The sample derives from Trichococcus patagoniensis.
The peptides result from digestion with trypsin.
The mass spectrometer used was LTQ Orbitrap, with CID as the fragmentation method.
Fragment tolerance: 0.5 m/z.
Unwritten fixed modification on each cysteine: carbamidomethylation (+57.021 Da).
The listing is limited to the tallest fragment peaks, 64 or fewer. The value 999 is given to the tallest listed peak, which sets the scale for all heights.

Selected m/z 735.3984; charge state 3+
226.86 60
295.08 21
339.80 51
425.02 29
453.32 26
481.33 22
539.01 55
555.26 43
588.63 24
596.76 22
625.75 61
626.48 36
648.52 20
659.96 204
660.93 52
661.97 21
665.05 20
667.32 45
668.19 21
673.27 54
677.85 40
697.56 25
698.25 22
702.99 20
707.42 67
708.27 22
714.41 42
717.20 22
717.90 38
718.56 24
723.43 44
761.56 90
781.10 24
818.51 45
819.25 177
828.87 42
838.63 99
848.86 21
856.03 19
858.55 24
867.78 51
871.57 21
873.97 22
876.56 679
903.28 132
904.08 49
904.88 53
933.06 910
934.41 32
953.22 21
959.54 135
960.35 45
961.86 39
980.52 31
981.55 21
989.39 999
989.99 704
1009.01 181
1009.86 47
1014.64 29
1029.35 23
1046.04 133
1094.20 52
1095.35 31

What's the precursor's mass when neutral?
That works out to 2203.173 Da: (m/z − 1.00728) × 3.

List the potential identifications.
ILILDDSTSAVDTRTDSLIR (99%)

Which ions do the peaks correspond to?
b4 (453.32), y18+++ (659.96), y12++ (667.32), y13++ (717.90), y14++ (761.56), y15++ (819.25), b8 (871.57), y16++ (876.56), y17++ (933.06), y18++ (989.39), y19++ (1046.04)